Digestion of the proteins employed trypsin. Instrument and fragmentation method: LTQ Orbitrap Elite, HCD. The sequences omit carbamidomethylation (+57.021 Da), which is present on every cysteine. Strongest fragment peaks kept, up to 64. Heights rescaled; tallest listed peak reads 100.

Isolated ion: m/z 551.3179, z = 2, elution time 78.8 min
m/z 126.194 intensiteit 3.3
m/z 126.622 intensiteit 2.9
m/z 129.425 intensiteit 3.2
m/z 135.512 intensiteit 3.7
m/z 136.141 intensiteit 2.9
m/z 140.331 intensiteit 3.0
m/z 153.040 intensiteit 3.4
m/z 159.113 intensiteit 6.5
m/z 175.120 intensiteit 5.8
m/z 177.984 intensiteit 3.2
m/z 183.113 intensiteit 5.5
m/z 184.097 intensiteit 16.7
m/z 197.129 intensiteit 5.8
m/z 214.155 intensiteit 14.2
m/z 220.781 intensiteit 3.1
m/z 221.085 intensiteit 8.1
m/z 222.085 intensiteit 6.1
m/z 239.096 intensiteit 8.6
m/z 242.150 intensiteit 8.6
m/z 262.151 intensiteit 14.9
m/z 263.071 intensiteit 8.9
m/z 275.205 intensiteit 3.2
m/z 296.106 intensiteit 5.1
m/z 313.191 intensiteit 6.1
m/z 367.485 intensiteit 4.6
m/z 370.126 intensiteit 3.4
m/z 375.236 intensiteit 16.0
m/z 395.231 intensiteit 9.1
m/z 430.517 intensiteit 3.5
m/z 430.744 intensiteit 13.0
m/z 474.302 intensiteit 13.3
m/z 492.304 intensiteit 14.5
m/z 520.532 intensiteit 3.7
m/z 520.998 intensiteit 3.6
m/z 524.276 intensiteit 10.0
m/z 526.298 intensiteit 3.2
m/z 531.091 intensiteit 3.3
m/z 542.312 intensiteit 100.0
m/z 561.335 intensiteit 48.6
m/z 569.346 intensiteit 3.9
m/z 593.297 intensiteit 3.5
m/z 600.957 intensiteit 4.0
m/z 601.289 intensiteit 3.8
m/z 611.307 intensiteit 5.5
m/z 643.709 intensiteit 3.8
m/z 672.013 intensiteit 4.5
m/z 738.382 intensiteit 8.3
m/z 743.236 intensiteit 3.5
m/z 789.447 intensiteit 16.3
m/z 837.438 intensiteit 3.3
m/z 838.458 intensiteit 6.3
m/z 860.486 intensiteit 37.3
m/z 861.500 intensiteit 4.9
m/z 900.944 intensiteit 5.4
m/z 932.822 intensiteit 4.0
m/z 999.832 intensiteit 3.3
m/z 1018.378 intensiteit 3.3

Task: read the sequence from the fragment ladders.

The precursor appears at m/z 551.3179 with charge 2+; its neutral mass is 1100.621 Da.

y ladder as read from the C-terminus, with water plus a proton (19.018) as the base:
y1 175.120: +156.102 = R
y2 262.151: +87.031 = S
y3 375.236: +113.085 = L/I
y4 474.302: +99.066 = V
y5 561.335: +87.033 = S
y(n) 789.447: +228.112 = tentatively D + L/I, or E + V, or M + P, order unknown
y(n) 860.486: +71.039 = A
Last y -> MH+ (whole peptide): 241.14 = tentatively L/I + Q, order unknown

b ladder as read from the N-terminus, with a proton (1.007) as the base:
b2 242.150: +241.143 = tentatively L/I + Q, order unknown
b3 313.191: +71.041 = A

Reading, N- to C-terminus: [gap 241.143]A[gap 228.112]SVLSR (unresolved stretches are given as masses). Leu and Ile weigh the same, so both are written L.

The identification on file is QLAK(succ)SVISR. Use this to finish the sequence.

241.143 = QL (calculated 241.143)
228.112 = K(succ) (calculated 228.111)
Total: 1100.619 Da calculated, 1100.621 Da from the precursor.

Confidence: almost certain
Peak assignments:
175.120,y1
214.155,a2
242.150,b2
262.151,y2
313.191,b3
375.236,y3
395.231,y6^2+
430.744,y7^2+
474.302,y4
524.276,b4-NH3
542.312,precursor-H2O^2+
561.335,y5
611.307,b5-NH3
789.447,y6
860.486,y7